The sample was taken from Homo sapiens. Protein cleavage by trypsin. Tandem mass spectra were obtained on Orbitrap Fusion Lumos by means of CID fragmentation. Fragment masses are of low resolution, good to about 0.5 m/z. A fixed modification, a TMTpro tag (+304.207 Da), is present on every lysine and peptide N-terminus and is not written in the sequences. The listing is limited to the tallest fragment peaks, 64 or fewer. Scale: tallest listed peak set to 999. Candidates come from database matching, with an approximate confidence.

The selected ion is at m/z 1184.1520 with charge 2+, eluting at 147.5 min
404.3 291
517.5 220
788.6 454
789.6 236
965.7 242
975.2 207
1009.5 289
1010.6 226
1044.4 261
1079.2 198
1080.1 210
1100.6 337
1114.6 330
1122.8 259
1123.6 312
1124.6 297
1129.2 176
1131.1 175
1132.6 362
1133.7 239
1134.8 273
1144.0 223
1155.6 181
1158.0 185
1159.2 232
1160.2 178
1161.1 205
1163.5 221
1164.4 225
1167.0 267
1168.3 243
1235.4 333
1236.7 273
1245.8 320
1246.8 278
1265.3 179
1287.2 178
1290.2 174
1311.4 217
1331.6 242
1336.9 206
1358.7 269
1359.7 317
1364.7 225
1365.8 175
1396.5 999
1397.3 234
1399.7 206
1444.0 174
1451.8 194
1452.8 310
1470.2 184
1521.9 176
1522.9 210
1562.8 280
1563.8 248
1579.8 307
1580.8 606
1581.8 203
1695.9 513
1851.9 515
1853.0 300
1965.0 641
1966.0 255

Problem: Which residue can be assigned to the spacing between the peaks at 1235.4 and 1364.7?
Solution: The separation is 129.3, consistent with glutamate (E) at residue mass 129.0.

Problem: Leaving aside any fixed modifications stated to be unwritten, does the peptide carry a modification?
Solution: No, none to report.

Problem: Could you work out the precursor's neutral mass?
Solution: With 1.00728 as the proton mass, (m/z − 1.00728) × 2 = 2366.289 Da.

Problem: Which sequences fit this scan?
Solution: VLGVDQSEILYQAMDIIR
Reliability: 99%

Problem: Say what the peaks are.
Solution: [(1009.5, "y8"), (1122.8, "y9"), (1235.4, "y10"), (1364.7, "y11"), (1451.8, "y12"), (1579.8, "y13"), (404.3, "b1"), (517.5, "b2"), (788.6, "b5"), (1132.6, "b8"), (1245.8, "b9"), (1358.7, "b10"), (1521.9, "b11"), (1851.9, "b14"), (1562.8, "y13-NH3"), (1114.6, "b8-H2O"), (789.6, "b5 isotope"), (1010.6, "y8 isotope"), (1133.7, "b8 isotope"), (1246.8, "b9 isotope"), (1365.8, "y11 isotope"), (1563.8, "y13-NH3 isotope"), (1853.0, "b14 isotope")]